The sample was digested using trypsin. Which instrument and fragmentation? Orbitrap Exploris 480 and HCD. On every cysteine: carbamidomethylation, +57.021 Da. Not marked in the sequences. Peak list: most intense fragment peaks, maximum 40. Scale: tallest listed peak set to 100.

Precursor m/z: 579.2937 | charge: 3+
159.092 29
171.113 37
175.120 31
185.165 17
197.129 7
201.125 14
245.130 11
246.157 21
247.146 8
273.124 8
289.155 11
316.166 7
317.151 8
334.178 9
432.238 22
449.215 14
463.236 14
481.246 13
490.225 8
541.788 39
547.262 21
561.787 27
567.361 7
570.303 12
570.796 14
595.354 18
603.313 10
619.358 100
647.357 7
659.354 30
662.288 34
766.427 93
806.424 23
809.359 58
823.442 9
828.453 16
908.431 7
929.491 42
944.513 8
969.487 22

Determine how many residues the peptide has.
It has 14 residues.

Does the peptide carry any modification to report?
Nope.

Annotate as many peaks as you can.
y1 +R: 175.120
y2 +A: 246.157
y3 +W: 432.238
y4 +D: 547.262
y5 +D: 662.288
y6 +F: 809.359
y7 +V: 908.431
b7: 828.453
immonium W: 159.092

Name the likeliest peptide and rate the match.
1. LKLDTQEVFDDWAR (99%)

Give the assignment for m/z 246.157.
What appears at m/z 246.157 is y2, namely the last 2 residues (AR), charge 1+.

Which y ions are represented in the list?
y1, y2, y3, y4, y5, y6 and y7.